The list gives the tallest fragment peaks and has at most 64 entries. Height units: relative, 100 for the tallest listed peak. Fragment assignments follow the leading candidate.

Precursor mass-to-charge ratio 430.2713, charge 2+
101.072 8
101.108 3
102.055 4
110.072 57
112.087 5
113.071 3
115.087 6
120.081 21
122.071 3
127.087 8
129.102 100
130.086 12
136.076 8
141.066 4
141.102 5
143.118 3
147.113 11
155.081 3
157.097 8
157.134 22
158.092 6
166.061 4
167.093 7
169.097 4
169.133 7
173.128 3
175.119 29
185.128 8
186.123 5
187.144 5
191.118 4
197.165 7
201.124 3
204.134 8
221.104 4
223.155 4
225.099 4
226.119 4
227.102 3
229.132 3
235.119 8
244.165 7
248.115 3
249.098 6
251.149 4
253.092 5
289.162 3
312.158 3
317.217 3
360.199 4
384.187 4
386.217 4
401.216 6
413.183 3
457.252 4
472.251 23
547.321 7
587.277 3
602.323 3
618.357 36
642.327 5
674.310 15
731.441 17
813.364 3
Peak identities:
- y6, 618.36
- y1, 175.12
- y7, 731.44
- y5, 547.32
- y1-NH3, 158.09
- R-NH3 immonium, 112.09
- a1, 101.11
- y2-NH3, 229.13
Best match: KIASTIAR
Probability: 98%
Chemical formula: C37H70N12O11; Share of listed intensity explained: 18%; Bonds covered: 4 of 7; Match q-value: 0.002; From protein: Arginine biosynthesis bifunctional protein ArgJ, mitochondrial (B9K17.150, A7UWD5); Taxon: Neurospora crassa; Neutral mass: 858.528 Da; Order not fixed by the main ion series: S4-A7

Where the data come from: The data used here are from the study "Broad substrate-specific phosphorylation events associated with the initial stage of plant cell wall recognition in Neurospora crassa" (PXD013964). The analysed material came from Neurospora crassa. Experimental condition: strain: FGSC 2489; genotype: wild type; medium: Vogel's salts, pre-grown on 2% sucrose; treatment: glucomannodextrins; dose: 2 mM; time: 2 minute. Cleavage enzyme: trypsin. Mass spectrometer: Q Exactive.